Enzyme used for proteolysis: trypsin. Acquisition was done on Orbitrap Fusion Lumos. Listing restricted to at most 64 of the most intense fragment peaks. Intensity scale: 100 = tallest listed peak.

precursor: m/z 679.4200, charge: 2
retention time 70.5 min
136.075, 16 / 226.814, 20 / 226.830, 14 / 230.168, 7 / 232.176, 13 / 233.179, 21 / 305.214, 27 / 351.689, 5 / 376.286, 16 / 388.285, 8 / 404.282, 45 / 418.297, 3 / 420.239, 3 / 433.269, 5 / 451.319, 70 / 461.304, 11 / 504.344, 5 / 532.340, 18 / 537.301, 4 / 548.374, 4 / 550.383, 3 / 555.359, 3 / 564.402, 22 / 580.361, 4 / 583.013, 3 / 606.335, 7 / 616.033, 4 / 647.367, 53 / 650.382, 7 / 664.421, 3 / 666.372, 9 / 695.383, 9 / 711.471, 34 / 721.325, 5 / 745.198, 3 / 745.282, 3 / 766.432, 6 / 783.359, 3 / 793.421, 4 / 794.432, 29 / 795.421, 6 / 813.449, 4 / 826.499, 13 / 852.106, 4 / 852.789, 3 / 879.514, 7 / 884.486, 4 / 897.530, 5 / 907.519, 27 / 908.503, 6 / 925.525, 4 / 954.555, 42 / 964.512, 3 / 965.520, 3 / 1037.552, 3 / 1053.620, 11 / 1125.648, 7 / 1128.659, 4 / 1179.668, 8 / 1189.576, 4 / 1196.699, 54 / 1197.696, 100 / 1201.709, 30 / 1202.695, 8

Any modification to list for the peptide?
Yes, it carries a TMTpro tag on the N-terminus and a TMTpro tag on K7.

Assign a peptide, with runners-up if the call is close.
#1 [TMTpro]-VGADFLK[TMTpro] | 0.99

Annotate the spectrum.
* 305.21 = intact tag
* 376.29 = a1+
* 404.28 = b1+
* 451.32 = y1+
* 461.30 = b2+
* 504.34 = a3+
* 532.34 = b3+
* 564.40 = y2+
* 647.37 = b4+
* 711.47 = y3+
* 794.43 = b5+
* 826.50 = y4+
* 897.53 = y5+
* 907.52 = b6+
* 954.56 = y6+